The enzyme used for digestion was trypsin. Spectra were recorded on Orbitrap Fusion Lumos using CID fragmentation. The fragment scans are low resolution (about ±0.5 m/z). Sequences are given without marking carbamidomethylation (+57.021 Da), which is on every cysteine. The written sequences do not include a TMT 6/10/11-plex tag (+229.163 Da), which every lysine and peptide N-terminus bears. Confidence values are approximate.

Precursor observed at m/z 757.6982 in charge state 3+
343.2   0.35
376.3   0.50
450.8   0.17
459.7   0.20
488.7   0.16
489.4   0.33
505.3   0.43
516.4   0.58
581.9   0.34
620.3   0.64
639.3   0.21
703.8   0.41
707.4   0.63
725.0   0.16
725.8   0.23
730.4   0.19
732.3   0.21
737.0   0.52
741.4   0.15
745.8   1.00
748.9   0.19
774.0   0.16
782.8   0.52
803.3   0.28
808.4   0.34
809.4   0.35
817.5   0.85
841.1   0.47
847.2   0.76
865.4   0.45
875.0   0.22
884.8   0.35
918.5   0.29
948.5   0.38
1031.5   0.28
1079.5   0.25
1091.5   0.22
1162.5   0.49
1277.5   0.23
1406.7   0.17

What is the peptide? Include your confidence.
{"IPDSEM[Oxidation]LMDEGTSDEK": "secure"}

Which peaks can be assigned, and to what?
m/z 343.2: b1
m/z 376.3: y1
m/z 459.7: b6++
m/z 505.3: y2
m/z 581.9: b8++
m/z 620.3: y3
m/z 639.3: b9++
m/z 703.8: b10++
m/z 707.4: y4
m/z 732.3: b11++
m/z 774.0: b12-H2O++
m/z 782.8: b12++
m/z 808.4: y5
m/z 817.5: b13-H2O++
m/z 865.4: y6
m/z 875.0: b14-H2O++
m/z 918.5: b6
m/z 948.5: b15++
m/z 1031.5: b7
m/z 1091.5: y8-H2O
m/z 1162.5: b8
m/z 1277.5: b9
m/z 1406.7: b10

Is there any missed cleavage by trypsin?
Missed sites: 0.

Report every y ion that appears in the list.
y1, y2, y3, y4, y5 and y6.

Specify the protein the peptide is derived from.
Soluble lamin-associated protein of 75 kDa (FAM169A, Q9Y6X4), residues 492 to 507.

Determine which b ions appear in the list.
b1, b6, b7, b8, b9, b10, b11, b12 and b15.